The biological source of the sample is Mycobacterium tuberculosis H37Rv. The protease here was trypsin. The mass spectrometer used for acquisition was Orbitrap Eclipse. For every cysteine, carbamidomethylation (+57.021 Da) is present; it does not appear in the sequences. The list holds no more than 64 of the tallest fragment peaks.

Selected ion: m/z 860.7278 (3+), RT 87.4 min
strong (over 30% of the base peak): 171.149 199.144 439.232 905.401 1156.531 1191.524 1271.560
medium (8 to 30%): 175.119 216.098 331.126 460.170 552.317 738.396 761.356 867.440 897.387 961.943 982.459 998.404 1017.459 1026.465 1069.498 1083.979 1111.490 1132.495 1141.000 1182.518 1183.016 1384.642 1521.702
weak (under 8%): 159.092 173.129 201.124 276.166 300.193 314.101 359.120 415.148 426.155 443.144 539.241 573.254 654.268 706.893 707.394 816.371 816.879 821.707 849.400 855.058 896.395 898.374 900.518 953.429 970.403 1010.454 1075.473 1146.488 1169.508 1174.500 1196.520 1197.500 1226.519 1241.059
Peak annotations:
175.119  y1 +R
276.166  y2 +T
439.232  y3 +Y
552.317  y4 +I
738.396  y5 +W
867.440  y6 +E
982.459  y7 +D
1069.498  y8 +S
1156.531  y9 +S
1271.560  y10 +D
1384.642  y11 +I
1521.702  y12 +H
761.356  y12^2+
905.401  y14^2+ +CQ
961.943  y15^2+ +I
1026.465  y16^2+ +E
1083.979  y17^2+ +D
1141.000  y18^2+ +N
1191.524  y19^2+ +T
1241.059  y20^2+ +V
199.144  b2 +VV
300.193  b3 +T
816.879  y13-17^2+
896.395  y14-18^2+
953.429  y15-17^2+
1017.459  y16-18^2+
1075.473  y17-17^2+
1132.495  y18-17^2+
1182.518  y19-18^2+
1183.016  y19-17^2+
171.149  a2
855.058  parent-17^3+
173.129  internal VT-28
201.124  internal VT
216.098  internal TN
331.126  internal TND
359.120  internal NDE
426.155  internal CQH
460.170  internal TNDE
539.241  internal ICQH
159.092  immonium W
Proposed sequence: VVTNDEICQHIDSSDEWIYTR
Chance of being right: 0.99
Could also be: none found
Modifications: only the fixed ones | Theoretical neutral mass: 2579.1598 Da | Intensity explained: 86% | Backbone bonds with an ion: 19 of 20 | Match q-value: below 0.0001 | From protein: Mycobacterial beta-ketoacyl-[acyl-carrier-protein] synthase III (fabH, P9WNG3) | Organism: Mycobacterium tuberculosis